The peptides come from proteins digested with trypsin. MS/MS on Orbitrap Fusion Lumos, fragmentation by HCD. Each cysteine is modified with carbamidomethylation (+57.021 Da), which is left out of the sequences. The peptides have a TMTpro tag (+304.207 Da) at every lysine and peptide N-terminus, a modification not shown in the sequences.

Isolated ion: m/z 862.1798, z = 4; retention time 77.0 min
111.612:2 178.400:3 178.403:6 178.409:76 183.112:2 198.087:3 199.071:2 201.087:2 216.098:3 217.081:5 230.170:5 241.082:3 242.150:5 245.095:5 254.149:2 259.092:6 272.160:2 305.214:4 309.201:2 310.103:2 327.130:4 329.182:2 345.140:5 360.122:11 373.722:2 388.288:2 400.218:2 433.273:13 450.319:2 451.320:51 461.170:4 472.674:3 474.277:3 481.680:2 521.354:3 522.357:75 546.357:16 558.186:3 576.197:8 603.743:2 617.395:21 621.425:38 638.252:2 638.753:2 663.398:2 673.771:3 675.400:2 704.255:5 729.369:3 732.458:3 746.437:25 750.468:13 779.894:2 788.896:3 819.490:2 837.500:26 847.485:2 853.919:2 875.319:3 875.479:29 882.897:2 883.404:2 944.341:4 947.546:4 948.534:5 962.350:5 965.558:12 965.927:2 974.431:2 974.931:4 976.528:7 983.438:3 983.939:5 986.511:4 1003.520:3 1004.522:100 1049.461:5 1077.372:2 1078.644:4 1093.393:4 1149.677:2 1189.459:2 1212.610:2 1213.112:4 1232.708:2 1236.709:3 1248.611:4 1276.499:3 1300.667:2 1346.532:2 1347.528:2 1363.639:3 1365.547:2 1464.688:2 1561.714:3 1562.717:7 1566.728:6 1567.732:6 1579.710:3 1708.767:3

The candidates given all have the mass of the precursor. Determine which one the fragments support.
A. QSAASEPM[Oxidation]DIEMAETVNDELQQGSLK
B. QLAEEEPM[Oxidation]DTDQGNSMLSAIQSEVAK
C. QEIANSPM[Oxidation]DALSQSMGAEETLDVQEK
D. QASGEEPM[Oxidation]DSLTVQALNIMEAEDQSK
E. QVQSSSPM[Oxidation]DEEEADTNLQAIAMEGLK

B - QLAEEEPM[Oxidation]DTDQGNSMLSAIQSEVAK.

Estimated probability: 99%
Peak assignments: 198.087 = internal QS-H2O, 199.071 = internal DT-H2O, 201.087 = internal AE, 216.098 = internal QS, 217.081 = internal DT, 241.082 = internal EE-H2O, 242.150 = internal IQ, 245.095 = internal PM[Oxidation], 254.149 = internal LSA-H2O, 259.092 = internal EE, 272.160 = internal LSA, 305.214 = tag ion, 327.130 = internal TDQ-H2O, 329.182 = internal IQS, 345.140 = internal TDQ, 360.122 = internal PM[Oxidation]D, 400.218 = internal SAIQ, 433.273 = b1, 451.320 = y1, 461.170 = internal PM[Oxidation]DT, 474.277 = y6-H2O^2, 522.357 = y2, 546.357 = b2, 576.197 = internal PM[Oxidation]DTD, 617.395 = b3, 621.425 = y3, 675.400 = y10^2, 704.255 = internal PM[Oxidation]DTDQ, 732.458 = y4-H2O, 746.437 = b4, 750.468 = y4, 819.490 = y5-H2O, 837.500 = y5, 847.485 = a5, 875.479 = b5, 947.546 = y6-H2O, 948.534 = y6-NH3, 965.558 = y6, 976.528 = a6, 986.511 = b6-H2O, 1004.522 = b6, 1078.644 = y7, 1149.677 = y8, 1236.709 = y9, 1248.611 = b8, 1363.639 = b9, 1464.688 = b10, 1561.714 = b11-H2O, 1579.710 = b11